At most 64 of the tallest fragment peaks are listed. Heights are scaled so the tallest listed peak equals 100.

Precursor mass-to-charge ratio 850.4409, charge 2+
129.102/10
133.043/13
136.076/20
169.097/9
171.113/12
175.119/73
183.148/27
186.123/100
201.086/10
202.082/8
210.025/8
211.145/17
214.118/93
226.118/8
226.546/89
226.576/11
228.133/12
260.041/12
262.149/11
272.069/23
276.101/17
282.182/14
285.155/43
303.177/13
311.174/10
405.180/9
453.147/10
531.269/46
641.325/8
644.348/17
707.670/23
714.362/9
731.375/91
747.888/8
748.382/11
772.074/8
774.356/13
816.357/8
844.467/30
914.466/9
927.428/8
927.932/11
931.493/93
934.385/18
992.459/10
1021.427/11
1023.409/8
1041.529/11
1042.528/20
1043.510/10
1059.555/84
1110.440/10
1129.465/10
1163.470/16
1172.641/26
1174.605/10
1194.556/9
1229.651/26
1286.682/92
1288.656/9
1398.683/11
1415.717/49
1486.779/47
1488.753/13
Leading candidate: NVAEGGLQSISNNLQR - 99%
Chemical formula: C69H118N24O26 | Precursor mass error: +1.4 ppm | Bond coverage: 12 of 15 | Source protein: Flagellin (Ferpe_1847, H9UEF4) | Peptide ends: one end was not made by the enzyme | Stretches of unproven order: N1-V2, N12-L14
Peak identities:
m/z 175.119: y1
m/z 303.177: y2
m/z 644.348: y5
m/z 731.375: y6
m/z 844.467: y7
m/z 931.493: y8
m/z 1059.555: y9
m/z 1172.641: y10
m/z 1229.651: y11
m/z 1286.682: y12
m/z 1415.717: y13
m/z 214.118: b2
m/z 285.155: b3
m/z 641.325: b7
m/z 914.466: y8-17
m/z 1042.528: y9-17
m/z 1398.683: y13-17
m/z 186.123: a2
m/z 171.113: internal VA
m/z 201.086: internal AE
m/z 202.082: internal SN
m/z 228.133: internal NL

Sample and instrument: Organism: Fervidobacterium pennivorans DSM 9078. Conditions of this sample: strain: DSM 9078; genome: CP003260. Digestion of the proteins employed trypsin. The data come from Orbitrap Exploris 480.